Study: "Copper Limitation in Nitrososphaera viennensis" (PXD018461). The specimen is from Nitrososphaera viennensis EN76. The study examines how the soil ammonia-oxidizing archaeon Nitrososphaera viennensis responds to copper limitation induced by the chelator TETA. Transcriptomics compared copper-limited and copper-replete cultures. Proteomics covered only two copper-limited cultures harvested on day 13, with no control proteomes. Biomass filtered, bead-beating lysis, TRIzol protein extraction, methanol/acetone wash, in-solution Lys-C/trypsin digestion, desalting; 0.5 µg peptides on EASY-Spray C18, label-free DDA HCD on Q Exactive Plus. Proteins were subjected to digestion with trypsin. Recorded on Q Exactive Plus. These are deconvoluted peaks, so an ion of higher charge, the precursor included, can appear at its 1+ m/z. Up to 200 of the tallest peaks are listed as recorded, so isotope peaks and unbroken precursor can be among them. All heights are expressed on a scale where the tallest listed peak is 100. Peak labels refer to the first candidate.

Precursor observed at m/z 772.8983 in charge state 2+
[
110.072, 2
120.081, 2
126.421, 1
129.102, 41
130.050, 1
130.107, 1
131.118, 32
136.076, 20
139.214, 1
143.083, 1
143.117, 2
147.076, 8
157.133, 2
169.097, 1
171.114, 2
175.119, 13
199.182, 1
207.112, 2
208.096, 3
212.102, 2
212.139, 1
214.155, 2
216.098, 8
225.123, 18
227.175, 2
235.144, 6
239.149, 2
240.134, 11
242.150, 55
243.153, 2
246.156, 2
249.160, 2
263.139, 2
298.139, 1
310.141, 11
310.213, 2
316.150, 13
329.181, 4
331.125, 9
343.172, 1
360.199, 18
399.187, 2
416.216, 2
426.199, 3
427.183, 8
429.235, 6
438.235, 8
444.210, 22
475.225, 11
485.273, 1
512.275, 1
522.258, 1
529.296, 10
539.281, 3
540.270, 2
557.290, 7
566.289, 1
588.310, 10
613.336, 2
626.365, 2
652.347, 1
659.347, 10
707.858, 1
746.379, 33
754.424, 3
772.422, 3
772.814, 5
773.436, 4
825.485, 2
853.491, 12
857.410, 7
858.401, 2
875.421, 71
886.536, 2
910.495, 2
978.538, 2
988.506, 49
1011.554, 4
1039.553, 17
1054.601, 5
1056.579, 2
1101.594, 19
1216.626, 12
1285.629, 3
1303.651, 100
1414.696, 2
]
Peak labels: 175.119 -> y1, 199.182 -> internal LI-CO, 214.155 -> a2, 216.098 -> internal QS, 225.123 -> b2-NH3, 227.175 -> internal LI, 242.150 -> b2, 243.153 -> b2 M+1, 246.156 -> y2, 298.139 -> internal SDL-H2O, 316.150 -> internal SDL, 329.181 -> b3, 331.125 -> internal QSD, 343.172 -> y3-NH3, 360.199 -> y3, 416.216 -> a4, 426.199 -> b4-H2O, 427.183 -> b4-NH3, 429.235 -> internal SDLI, 444.210 -> b4, 475.225 -> y4, 529.296 -> a5, 539.281 -> b5-H2O, 540.270 -> b5-NH3, 557.290 -> b5, 588.310 -> y5, 659.347 -> y6, 746.379 -> y7, 857.410 -> y8-H2O, 858.401 -> y8-NH3, 875.421 -> y8, 988.506 -> y9, 1101.594 -> y10, 1216.626 -> y11, 1285.629 -> y12-H2O, 1303.651 -> y12
Putative IDs: {"IQSDLIESAIDNAR": "99%"}
Elemental formula: C64H109N19O25 | Precursor mass error: -1.4 ppm | Bond coverage: 12 of 13 | Order taken from the database: I1-Q2